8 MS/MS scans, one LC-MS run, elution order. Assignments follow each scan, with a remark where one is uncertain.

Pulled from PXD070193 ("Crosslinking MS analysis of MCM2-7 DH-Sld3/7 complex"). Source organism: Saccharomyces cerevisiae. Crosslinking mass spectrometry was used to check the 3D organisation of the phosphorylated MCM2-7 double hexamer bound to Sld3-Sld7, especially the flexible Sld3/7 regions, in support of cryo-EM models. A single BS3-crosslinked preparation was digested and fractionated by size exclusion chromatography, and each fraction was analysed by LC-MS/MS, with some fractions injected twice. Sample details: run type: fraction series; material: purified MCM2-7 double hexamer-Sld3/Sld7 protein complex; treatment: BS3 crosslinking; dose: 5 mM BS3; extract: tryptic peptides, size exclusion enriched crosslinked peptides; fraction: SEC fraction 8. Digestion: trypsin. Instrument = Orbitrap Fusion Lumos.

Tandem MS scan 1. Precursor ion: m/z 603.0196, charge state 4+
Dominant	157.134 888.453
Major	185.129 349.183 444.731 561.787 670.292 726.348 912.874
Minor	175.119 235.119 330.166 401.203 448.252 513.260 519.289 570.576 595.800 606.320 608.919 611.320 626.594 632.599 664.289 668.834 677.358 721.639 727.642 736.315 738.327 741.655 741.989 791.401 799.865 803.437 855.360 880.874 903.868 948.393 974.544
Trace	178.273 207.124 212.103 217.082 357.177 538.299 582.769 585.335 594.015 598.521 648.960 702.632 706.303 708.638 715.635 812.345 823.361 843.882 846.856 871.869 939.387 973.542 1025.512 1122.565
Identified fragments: no assignments
Proposed sequence: unidentified

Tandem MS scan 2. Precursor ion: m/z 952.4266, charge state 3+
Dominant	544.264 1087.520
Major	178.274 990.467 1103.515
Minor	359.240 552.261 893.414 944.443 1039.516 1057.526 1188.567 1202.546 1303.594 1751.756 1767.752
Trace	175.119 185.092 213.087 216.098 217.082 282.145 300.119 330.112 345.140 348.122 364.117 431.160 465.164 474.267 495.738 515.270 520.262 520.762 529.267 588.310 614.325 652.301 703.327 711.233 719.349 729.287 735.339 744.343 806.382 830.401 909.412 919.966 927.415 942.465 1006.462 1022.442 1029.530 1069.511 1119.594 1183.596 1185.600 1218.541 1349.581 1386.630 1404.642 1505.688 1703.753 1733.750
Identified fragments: {"y_1": 175.12, "y_3": 359.24, "y_4": 474.27, "y_5": 588.31, "y_6": 719.35, "y_7": 806.38, "y_8": 893.41, "y_9": 990.47, "y_9++": 495.74, "y_10": 1087.52, "y_10++": 544.26, "y_11": 1202.55, "y_12": 1349.58, "b_2": 216.10, "b_3": 345.14, "b_5": 614.33, "b_7": 830.40, "b_8": 944.44, "b_9": 1057.53, "b_9++": 529.27, "b_10": 1188.57, "b_11": 1303.59, "b_11++": 652.30, "b_12": 1404.64, "b_13": 1505.69, "b_15": 1767.75, "y_10-H2O": 1069.51, "y_16-CH4SO": 1733.75, "b_8-NH3": 927.42, "b_9-H2O": 1039.52, "b_9-H2O++": 520.26, "b_12-H2O": 1386.63, "b_13-H2O++": 744.34, "b_15-CH4SO": 1703.75, "a_9": 1029.53, "PS internal": 185.09, "DP internal": 213.09, "SE internal": 217.08, "PPS internal": 282.15, "MDT-H2O internal": 330.11, "MDT internal": 348.12, "TM(+15.99)D internal": 364.12, "DTTM(+15.99) internal": 465.16, "b_9-H2O++ iso1": 520.76}
Proposed sequence: TNEIRSENLMDTTM(+15.99)DPPSSMNDALR picked at isotope +1 99%
Bonds covered: 20 of 24; Source protein: DNA replication licensing factor MCM7 (MCM7, P38132); Order not fixed by the main ion series: T1-N2, I4-R5, S6-E7, A23-L24

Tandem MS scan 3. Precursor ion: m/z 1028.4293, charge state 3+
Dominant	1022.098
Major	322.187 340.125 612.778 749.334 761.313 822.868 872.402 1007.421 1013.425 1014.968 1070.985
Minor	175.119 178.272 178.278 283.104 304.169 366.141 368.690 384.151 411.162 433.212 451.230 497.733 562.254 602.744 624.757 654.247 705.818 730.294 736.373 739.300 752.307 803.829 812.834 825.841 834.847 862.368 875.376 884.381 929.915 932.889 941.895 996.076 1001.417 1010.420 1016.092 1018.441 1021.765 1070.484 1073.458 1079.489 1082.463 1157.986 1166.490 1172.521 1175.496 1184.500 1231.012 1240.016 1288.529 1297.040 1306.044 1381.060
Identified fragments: no assignments
Proposed sequence: no reliable match

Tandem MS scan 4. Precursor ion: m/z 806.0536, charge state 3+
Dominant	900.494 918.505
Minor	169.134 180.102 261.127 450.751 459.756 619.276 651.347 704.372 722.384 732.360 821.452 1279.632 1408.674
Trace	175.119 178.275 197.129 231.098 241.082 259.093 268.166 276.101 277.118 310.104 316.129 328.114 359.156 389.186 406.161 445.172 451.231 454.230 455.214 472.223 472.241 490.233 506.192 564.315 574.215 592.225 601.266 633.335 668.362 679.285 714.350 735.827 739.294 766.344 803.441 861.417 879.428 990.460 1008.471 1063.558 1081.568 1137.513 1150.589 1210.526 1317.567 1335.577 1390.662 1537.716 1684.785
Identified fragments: no assignments
Proposed sequence: no peptide assigned

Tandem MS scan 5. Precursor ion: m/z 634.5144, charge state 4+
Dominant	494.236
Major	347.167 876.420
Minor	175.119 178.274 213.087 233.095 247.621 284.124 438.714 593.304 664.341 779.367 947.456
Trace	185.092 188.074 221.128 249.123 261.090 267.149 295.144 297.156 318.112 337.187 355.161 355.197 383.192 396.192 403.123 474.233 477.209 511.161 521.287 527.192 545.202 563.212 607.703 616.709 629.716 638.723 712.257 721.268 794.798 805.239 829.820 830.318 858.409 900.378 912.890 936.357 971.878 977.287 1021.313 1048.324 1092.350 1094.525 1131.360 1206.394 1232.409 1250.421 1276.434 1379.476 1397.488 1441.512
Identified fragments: {"y_1": 175.12, "y_3": 347.17, "y_4": 494.24, "y_4++": 247.62, "y_5": 593.30, "y_5++": 297.16, "y_6": 664.34, "y_7": 779.37, "y_8": 876.42, "y_8++": 438.71, "y_9": 947.46, "y_9++": 474.23, "y_10": 1094.53, "b_2": 261.09, "b_3": 318.11, "b_6": 563.21, "b_10": 1021.31, "b_11": 1092.35, "b_14": 1441.51, "y_4-NH3": 477.21, "y_8-H2O": 858.41, "b_6-H2O": 545.20, "b_13-H2O": 1276.43, "a_2": 233.10, "PD-CO internal": 185.09, "PD internal": 213.09, "TF-CO internal": 221.13, "TF internal": 249.12, "FF-CO internal": 267.15, "APD internal": 284.12, "FF internal": 295.14, "APDA internal": 355.16, "PDAV internal": 383.19, "TFF internal": 396.19}
Proposed sequence: MEGSTGFDGDATTFFAPDAVFGDR, carrying an aluminium ion in place of three protons (+23.958 Da) at an undetermined site 90%
Source protein: DNA replication licensing factor MCM3 (MCM3, P24279)

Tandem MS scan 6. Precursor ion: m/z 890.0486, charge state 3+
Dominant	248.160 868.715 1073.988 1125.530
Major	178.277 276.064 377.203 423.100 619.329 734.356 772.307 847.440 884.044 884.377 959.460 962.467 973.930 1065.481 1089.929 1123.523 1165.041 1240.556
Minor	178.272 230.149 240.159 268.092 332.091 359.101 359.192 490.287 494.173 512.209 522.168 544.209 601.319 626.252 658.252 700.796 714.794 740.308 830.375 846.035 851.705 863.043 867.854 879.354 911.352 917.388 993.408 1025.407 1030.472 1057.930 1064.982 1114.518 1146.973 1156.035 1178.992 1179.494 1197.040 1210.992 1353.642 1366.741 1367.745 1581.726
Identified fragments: {"y_2": 248.16, "y_3": 377.20, "y_4": 490.29, "y_5": 619.33, "y_6": 734.36, "y_7": 847.44, "y_8": 962.47, "y_9": 1125.53, "y_10": 1240.56, "y_11": 1353.64, "y_13": 1581.73, "y_14++": 867.85, "y_15++": 917.39, "y_16++": 973.93, "y_17++": 1030.47, "y_18++": 1073.99, "y_19++": 1123.52, "y_20++": 1197.04, "y_21+++": 851.71, "b_2": 276.06, "b_3": 423.10, "b_4": 522.17, "y_2-H2O": 230.15, "y_3-H2O": 359.19, "y_5-H2O": 601.32, "y_18-H2O++": 1064.98, "y_18-NH3++": 1065.48, "y_19-H2O++": 1114.52, "y_20-CH4SO++": 1165.04, "b_3-CH4SO": 359.10, "a_4": 494.17, "prec-CH4SO+++": 868.72, "prec-H2O+++": 884.04, "prec-NH3+++": 884.38}
Proposed sequence: DC(+57.02)M(+15.99)VSLIVDNNLDYDLDEIETK with a calcium ion in place of two protons (+37.947 Da); the site is not settled 90%
Source protein: DNA replication licensing factor MCM4 (MCM4, P30665)

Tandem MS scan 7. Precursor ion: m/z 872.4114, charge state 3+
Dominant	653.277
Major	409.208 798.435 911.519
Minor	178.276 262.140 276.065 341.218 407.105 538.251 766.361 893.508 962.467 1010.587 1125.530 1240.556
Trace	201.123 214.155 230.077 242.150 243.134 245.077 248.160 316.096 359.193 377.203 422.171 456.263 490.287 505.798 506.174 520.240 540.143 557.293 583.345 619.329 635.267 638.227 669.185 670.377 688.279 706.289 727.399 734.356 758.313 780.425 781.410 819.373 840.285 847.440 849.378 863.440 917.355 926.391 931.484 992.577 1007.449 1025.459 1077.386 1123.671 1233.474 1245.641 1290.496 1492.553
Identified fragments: {"y_2": 262.14, "y_3": 409.21, "y_4": 538.25, "y_5": 653.28, "y_6": 766.36, "y_7": 926.39, "y_8": 1077.39, "y_10": 1233.47, "y_11": 1290.50, "y_13": 1492.55, "b_2": 242.15, "b_3": 341.22, "b_5": 583.35, "b_6": 670.38, "b_7": 727.40, "b_8": 798.44, "b_9": 911.52, "b_10": 1010.59, "b_11": 1123.67, "y_4-H2O": 520.24, "y_5-H2O": 635.27, "b_8-H2O": 780.43, "b_8-NH3": 781.41, "b_9-H2O": 893.51, "b_10-H2O": 992.58, "a_2": 214.16, "LS internal": 201.12, "DGG internal": 230.08, "LE internal": 243.13, "DE internal": 245.08, "C(+47.98)C(+57.02)ID internal": 540.14}
Proposed sequence: QLVLESGALVLSDGGVC(+47.98)C(+57.02)IDEFDK 90%
Precursor error: -0.7 ppm; Bonds covered: 18 of 23; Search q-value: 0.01; Source protein: DNA replication licensing factor MCM4 (MCM4, P30665); Order not fixed by the main ion series: Q1-L2, L4-E5, S12-D13, G15-V16, D23-K24

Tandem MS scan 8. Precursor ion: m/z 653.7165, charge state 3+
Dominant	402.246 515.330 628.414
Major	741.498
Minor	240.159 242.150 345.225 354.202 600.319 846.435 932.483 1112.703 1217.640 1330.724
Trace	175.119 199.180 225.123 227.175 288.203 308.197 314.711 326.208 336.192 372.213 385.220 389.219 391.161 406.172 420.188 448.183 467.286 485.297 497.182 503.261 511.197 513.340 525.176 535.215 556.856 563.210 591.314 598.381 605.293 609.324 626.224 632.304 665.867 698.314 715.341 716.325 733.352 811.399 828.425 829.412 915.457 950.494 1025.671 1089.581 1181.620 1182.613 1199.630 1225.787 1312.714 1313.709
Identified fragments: {"y_1": 175.12, "y_2": 288.20, "y_3": 345.23, "y_4": 402.25, "y_5": 515.33, "y_6": 628.41, "y_6++": 314.71, "y_7": 741.50, "y_4-NH3": 385.22, "LI-CO internal": 199.18, "LI internal": 227.18, "LQ internal": 242.15, "LQF internal": 389.22, "QFN(+0.98) internal": 391.16}
Proposed sequence: RLQFN(+0.98)ETLSKLILGGLR 60% or RLQ(+0.98)FNETLSKLILGGLR 15% or RLQFNETLSKLILGGLR picked at isotope +1 10%
A deamidated peptide is hard to tell from a heavier isotope of the unmodified one.
Source protein: Mitochondrial morphogenesis protein SLD7 (SLD7, Q08457)